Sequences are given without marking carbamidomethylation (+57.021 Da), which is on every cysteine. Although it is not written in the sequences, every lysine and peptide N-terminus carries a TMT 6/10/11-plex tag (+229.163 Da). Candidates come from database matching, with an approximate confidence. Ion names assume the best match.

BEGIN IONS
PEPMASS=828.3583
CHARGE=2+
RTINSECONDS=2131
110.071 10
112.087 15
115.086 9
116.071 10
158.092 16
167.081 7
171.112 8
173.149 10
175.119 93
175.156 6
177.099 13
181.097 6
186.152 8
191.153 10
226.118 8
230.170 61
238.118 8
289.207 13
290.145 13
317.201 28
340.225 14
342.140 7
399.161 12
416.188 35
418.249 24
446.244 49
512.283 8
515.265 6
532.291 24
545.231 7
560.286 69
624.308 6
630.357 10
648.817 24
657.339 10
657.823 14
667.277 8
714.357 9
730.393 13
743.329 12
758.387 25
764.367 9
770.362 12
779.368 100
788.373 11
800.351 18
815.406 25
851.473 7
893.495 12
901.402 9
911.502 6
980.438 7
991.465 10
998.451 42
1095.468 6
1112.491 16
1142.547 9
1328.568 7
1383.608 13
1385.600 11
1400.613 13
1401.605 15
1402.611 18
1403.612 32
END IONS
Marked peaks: y(1) +R 175.119; y(2) +D 290.145; b(1) +S 317.201; b(2) +E 446.244; b(3) +N 560.286; b(4) +P 657.339; b(5) +T 758.387; b(6) +G 815.406; b(9) +PTE 1142.547; y(1)-NH3 158.092; y(4)-H3PO4 416.188; y(5)-H3PO4 545.231; y(7)-H3PO4 743.329; y(8)-H3PO4 800.351; y(9)-H3PO4 901.402; y(10)-H3PO4 998.451; y(11)-H3PO4 1112.491; b(12)-H3PO4 1383.608; a(1) 289.207; a(2) 418.249; a(3) 532.291; a(5) 730.393; prec-H3PO4(2+) 779.368; R-NH3 immonium 112.087; cleaved tag 230.170
Hits:
1. SENPTGPTEGS[+79.9663]DR, high, 99%
Molecular formula: C60[13C]4H104N18[15N]O30P
Monoisotopic mass: 1654.7039 Da
Mass error: -1.1 ppm
Share of listed intensity explained: 64%
Bond coverage: 9 of 12
Source protein: Lysophosphatidic acid receptor 1 (LPAR1, Q92633)
Location: 331-343
Residues the ladder does not order: P7-E9, G10-S11

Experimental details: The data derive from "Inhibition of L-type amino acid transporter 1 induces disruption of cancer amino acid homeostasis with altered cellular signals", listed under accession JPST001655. Organism of origin: Homo sapiens. Sample details: material: biliary tract cancer cells; strain: KKU-100; time: 15 min; extract: Fe(III)-IMAC phosphopeptide enrichment. Cleaved with trypsin. Note that the instrument was Q Exactive.